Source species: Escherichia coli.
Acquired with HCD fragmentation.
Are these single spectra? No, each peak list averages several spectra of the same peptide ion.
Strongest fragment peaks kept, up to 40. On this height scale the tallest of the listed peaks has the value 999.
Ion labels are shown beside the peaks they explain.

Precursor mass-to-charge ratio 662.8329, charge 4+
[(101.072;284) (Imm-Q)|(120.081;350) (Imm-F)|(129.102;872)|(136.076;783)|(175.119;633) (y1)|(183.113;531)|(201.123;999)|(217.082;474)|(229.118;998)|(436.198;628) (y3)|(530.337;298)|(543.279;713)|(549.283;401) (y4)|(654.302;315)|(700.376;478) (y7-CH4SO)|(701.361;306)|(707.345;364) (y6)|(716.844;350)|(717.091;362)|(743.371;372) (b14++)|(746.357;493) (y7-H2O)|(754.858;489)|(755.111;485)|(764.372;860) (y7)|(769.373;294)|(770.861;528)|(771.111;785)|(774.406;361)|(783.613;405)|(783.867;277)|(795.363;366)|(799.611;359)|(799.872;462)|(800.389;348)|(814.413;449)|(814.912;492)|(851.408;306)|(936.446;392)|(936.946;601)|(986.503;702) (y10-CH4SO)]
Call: GDSPVTFHKLTTSNLTGQGGTINM[Oxidation]R (highly likely)
Mods: oxidation on M24
Chemical formula: C111H182N34O39S
Calculated monoisotopic mass: 2647.3024 Da
Intensity explained: 28%